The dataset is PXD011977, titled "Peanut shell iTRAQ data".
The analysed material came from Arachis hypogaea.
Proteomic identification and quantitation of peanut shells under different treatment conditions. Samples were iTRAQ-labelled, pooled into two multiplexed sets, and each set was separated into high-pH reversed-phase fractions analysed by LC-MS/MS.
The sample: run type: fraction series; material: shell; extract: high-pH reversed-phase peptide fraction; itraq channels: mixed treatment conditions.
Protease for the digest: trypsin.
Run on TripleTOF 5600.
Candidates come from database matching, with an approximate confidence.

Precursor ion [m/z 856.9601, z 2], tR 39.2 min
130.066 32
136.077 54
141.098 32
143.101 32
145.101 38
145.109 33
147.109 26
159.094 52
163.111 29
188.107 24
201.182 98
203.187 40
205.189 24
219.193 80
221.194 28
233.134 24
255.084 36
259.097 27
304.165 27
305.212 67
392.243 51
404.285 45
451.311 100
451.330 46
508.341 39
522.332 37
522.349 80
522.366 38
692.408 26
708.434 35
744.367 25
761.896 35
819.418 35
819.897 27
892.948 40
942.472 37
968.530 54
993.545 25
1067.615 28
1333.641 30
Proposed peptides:
- YLQQLVMESLGK(itraq8) 0.90
PTMs: an iTRAQ 8-plex tag on K12
Elemental formula: C70[13C]7H129N18[15N]O22S
Precursor error: -25.0 ppm
Fragment ions: [(451.311, "y1 +K(itraq8)"), (508.341, "y2 +G"), (708.434, "y4 +SL"), (968.530, "y6 +ME"), (1067.615, "y7 +V"), (136.077, "Imm-Y"), (305.212, "intact tag")]